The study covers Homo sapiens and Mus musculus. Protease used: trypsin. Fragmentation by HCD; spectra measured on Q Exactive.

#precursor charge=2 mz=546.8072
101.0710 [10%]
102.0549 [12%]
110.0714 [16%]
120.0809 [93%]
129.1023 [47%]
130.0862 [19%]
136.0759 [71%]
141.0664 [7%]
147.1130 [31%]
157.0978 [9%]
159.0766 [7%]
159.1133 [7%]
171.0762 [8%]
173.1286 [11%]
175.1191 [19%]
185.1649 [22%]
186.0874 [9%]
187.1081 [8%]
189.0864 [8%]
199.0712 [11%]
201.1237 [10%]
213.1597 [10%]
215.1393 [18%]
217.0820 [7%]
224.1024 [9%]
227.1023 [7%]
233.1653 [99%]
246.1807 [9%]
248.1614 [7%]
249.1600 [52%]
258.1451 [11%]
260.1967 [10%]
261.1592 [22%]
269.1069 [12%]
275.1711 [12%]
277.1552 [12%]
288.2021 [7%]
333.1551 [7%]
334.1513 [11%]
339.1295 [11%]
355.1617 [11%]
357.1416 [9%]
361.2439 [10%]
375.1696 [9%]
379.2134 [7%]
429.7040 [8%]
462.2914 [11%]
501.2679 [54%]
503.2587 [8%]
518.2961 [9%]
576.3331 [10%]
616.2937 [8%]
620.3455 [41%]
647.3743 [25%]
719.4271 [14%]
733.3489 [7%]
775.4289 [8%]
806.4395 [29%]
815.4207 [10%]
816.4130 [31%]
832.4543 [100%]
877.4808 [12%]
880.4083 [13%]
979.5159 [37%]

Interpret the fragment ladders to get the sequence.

Charge 2+ and m/z 546.8072 put the neutral mass of the precursor at 1091.600 Da.

The y ions, taken from the C-terminus, build up from water plus a proton (19.018):
y1 147.1130: +128.0952 = K
y2 260.1967: +113.0837 = L/I
y3 361.2439: +101.0472 = T
y4 462.2914: +101.0475 = T
y5 576.3331: +114.0417 = N
y6 647.3743: +71.0412 = A
y7 775.4289: +128.0546 = Q
y8 832.4543: +57.0254 = G
y9 979.5159: +147.0616 = F
MH+ - last y ion: 113.09 = L/I

The matched peptide reads IFGQANTTLK and has a calculated mass of 1091.598 Da. Note that the steps do not separate L from I.

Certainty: 99%
Peaks accounted for:
- y1, 147.1130
- y2, 260.1967
- y3, 361.2439
- y4, 462.2914
- y5, 576.3331
- y6, 647.3743
- y7, 775.4289
- y8, 832.4543
- y9, 979.5159
- b2, 261.1592
- y1-H2O, 129.1023
- y1-NH3, 130.0862
- y7-H2O++, 379.2134
- a2, 233.1653
- int(FGQ), 333.1551
- immonium Q, 101.0710
- immonium F, 120.0809